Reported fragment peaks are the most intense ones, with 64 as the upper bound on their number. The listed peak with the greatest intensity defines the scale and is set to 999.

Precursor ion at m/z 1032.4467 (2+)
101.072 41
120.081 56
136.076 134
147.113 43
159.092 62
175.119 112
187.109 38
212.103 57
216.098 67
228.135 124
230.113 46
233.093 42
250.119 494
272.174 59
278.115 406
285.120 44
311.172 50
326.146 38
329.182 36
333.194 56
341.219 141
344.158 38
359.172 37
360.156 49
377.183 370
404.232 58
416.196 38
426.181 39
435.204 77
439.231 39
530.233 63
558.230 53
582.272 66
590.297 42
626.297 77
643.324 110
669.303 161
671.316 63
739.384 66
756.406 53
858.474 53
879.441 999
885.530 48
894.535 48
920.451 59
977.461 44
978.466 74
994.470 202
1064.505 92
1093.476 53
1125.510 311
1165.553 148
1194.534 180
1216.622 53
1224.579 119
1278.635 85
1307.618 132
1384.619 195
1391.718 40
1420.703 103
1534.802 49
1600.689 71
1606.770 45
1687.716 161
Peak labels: y1 at 175.119, y3 at 435.204, y4 at 582.272, y5 at 669.303, y7 at 879.441, y8 at 994.470, y9 at 1125.510, y10 at 1224.579, y11 at 1384.619, y13 at 1600.689, y14 at 1687.716, b2 at 278.115, b3 at 377.183, b3-H2O at 359.172, b3-NH3 at 360.156, a2 at 250.119, internal VS at 187.109, immonium F at 120.081, immonium Y at 136.076
Best match: NYVSSEC[Carbamidomethyl]VMDPISFMER
Assignment confidence: confident
Modified residues: carbamidomethylation on C7 | Calculated monoisotopic mass: 2062.8798 Da | Mass error: -0.5 ppm | Matched intensity: 58% | From protein: Adenylosuccinate synthetase (Tb11.02.1120, Q386E7) | Position in protein: 131-147 | Observed mass: 2062.879 Da

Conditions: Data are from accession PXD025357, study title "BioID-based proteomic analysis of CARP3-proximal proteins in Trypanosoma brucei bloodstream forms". Biological source: Trypanosoma brucei. Recorded for this sample: material: cells; time: bloodstream form. The proteins underwent trypsin digestion. Instrument of acquisition: Q Exactive. Multiply charged fragments may be listed at their singly charged m/z, since the data were charge-deconvoluted.